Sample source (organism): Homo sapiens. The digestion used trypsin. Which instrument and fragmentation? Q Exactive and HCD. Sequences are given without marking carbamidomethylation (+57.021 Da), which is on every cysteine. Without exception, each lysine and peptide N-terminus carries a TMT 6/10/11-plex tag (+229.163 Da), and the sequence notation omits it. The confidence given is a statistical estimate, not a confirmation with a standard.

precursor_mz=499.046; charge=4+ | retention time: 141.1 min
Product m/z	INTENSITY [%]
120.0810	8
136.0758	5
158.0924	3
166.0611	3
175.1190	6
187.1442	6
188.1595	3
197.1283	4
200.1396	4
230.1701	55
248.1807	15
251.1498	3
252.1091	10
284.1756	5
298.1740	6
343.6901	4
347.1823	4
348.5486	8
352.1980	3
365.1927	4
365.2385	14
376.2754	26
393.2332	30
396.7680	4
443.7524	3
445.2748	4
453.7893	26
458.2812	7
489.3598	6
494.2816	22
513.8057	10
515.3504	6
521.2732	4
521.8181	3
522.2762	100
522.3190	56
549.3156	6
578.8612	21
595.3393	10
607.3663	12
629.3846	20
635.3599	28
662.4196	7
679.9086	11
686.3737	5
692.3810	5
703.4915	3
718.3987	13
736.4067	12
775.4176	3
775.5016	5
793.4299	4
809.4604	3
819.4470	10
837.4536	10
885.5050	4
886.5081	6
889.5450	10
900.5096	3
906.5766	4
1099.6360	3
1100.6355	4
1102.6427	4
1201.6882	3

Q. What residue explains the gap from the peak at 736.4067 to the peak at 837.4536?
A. The difference is 101.0469, which corresponds to threonine (T), residue mass 101.0477.

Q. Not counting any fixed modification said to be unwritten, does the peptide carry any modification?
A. No reportable modification.

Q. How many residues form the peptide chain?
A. 12 residues in total.

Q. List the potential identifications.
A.
1. YEITTIHNLFRK: 99%

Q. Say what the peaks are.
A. immonium F at 120.0810 | immonium Y at 136.0758 | tag ion at 230.1701 | IH internal at 251.1498 | HN internal at 252.1091 | y6+++ at 348.5486 | TIH internal at 352.1980 | IHN internal at 365.1927 | a1 at 365.2385 | y1 at 376.2754 | b1 at 393.2332 | y4++ at 396.7680 | y5-NH3++ at 445.2748 | y5++ at 453.7893 | a2 at 494.2816 | y6-NH3++ at 513.8057 | y2-NH3 at 515.3504 | b2 at 522.2762 | y6++ at 522.3190 | y7++ at 578.8612 | a3 at 607.3663 | y8++ at 629.3846 | b3 at 635.3599 | y3-NH3 at 662.4196 | y9++ at 679.9086 | b4-H2O at 718.3987 | b4 at 736.4067 | y4-NH3 at 775.5016 | a5 at 809.4604 | b5-H2O at 819.4470 | b5 at 837.4536 | y5-NH3 at 889.5450 | y5 at 906.5766

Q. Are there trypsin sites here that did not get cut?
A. missed=1; after R11.